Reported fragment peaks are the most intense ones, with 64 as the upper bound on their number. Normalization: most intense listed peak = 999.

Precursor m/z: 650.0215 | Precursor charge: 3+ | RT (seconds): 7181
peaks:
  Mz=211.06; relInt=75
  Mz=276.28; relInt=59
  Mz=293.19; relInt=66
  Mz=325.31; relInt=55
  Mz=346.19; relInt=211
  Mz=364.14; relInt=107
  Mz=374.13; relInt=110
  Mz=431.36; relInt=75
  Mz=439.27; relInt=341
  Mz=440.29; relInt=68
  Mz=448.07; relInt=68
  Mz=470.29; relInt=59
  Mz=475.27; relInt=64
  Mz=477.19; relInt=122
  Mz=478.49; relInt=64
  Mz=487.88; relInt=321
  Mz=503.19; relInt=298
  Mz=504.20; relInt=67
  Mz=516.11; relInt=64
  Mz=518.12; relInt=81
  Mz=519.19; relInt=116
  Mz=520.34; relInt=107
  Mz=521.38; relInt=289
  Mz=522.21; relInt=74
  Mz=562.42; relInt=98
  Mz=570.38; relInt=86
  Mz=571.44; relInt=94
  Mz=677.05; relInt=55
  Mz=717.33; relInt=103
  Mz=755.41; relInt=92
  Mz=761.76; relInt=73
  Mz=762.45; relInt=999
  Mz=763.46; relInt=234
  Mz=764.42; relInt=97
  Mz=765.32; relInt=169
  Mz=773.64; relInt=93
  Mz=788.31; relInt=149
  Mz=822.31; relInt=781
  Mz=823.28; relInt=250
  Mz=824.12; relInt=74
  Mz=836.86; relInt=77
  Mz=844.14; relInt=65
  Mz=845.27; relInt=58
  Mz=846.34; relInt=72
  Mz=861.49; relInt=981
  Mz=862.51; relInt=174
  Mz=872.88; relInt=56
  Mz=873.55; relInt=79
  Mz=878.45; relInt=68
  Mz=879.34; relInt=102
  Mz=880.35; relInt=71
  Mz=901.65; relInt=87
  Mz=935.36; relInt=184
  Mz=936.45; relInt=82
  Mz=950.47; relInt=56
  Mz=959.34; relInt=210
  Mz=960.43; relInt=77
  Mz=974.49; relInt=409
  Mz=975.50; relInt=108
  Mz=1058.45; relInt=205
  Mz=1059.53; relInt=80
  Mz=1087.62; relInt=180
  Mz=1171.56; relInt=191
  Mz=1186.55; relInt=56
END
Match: KDPTQFAGEIVLPLYEK (leaning); KDPTQFAGELVLPLYEK (doubtful)
Observed mass: 1947.043 Da
Peak labels (best match): y2 276.28 | y3 439.27 | y5(2+) 325.31 | y6 762.45 | y7 861.49 | y7(2+) 431.36 | b5 570.38 | b6 717.33 | b7 788.31 | b9 974.49 | b10 1087.62 | b11 1186.55 | b14(2+) 755.41 | b15(2+) 836.86 | y15-18(2+) 844.14 | b9(2+) or y8(2+) 487.88 | b16(2+) or y16-18(2+) 901.65 | y3 iso1 440.29 | y6 iso1 763.46 | y7 iso1 862.51 | b9 iso1 975.50

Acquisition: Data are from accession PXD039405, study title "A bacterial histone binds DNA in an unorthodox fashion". Experimental condition: organism: Bdellovibrio bacteriovorus; material: cells; extract: sucrose gradient top fraction (soluble cytosolic proteins); method: LTQ Orbitrap Velos, CID, 120 min stepped gradient. Peptides were produced with trypsin as the protease. Precursor fragmentation: CID. Expect fragment mass errors of up to 0.5 m/z.